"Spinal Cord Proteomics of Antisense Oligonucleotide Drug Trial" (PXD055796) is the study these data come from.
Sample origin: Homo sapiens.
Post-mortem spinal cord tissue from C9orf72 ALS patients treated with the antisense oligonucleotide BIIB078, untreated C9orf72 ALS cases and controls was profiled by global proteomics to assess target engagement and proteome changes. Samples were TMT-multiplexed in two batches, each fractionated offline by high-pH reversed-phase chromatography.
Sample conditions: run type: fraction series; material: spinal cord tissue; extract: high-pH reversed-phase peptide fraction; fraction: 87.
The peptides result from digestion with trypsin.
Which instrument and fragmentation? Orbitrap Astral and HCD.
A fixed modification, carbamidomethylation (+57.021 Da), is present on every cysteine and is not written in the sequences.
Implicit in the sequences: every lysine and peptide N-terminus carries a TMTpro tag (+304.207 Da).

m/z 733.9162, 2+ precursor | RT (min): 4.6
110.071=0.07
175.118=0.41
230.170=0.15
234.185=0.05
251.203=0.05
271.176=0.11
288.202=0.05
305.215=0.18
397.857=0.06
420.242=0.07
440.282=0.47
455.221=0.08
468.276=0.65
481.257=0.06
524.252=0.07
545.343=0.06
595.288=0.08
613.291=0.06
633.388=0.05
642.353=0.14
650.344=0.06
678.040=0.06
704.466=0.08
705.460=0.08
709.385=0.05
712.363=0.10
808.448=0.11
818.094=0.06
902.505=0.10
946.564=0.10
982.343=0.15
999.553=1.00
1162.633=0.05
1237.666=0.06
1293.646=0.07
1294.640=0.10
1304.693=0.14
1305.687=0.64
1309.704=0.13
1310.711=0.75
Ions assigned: 175.12 is y(1) +R, 288.20 is y(2) +L, 545.34 is y(5) +SAV, 902.51 is y(9), 999.55 is y(10) +P, 468.28 is b(1) +Y, 709.39 is b(4) +PGS, 808.45 is b(5) +V, 271.18 is y(2)-NH3, 642.35 is y(6)-NH3, 440.28 is a(1), 455.22 is int. PGSVN, 305.22 is whole tag
Peptide matches:
1. YPGSVNSAVLR [99%]
PTMs: only the fixed ones; Molecular formula: C59[13C]7H108N16[15N]2O19; Monoisotopic mass: 1465.8214 Da; Mass error: -2.4 ppm; Bond coverage: 7 of 10; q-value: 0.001; Organism: Homo sapiens